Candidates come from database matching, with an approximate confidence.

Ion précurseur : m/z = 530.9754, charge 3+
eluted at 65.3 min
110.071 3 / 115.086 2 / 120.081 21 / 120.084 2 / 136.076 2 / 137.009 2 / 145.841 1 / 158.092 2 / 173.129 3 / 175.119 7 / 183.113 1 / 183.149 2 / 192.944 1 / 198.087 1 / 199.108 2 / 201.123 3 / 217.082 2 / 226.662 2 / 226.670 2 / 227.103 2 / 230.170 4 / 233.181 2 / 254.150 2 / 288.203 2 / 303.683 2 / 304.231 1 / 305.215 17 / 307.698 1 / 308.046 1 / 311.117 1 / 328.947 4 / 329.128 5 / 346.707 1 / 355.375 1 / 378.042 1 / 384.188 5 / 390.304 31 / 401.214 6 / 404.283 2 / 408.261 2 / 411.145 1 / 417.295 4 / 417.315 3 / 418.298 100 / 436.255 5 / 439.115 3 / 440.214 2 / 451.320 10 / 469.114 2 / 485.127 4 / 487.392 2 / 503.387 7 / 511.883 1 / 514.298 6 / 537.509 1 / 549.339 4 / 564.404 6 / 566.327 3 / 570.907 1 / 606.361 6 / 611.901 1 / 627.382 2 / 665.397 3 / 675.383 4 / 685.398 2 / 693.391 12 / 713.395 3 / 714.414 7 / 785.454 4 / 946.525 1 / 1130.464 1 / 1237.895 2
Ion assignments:
158.09 → y1-NH3
175.12 → y1
305.22 → whole tag
384.19 → y3-NH3
401.21 → y3
408.26 → a1
436.26 → b1
514.30 → y4
549.34 → b2
606.36 → b3
627.38 → y5
665.40 → a4
675.38 → b4-H2O
693.39 → b4
714.41 → y6
785.45 → y7
Rank 1: (tmtpro)-MLGSLASIIPER - 99%
Mass error: -5.8 ppm; Cleavages seen: 10 of 11; Protein: Integrator complex subunit 7 (INTS7, Q9NVH2); Species: Homo sapiens

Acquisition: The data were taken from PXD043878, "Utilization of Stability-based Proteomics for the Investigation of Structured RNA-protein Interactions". The sample material stems from Homo sapiens. Sample conditions: strain: LNCaP; material: nuclear lysate. Digestion of the proteins employed trypsin. Spectra from Orbitrap Exploris 480, fragmentation method HCD.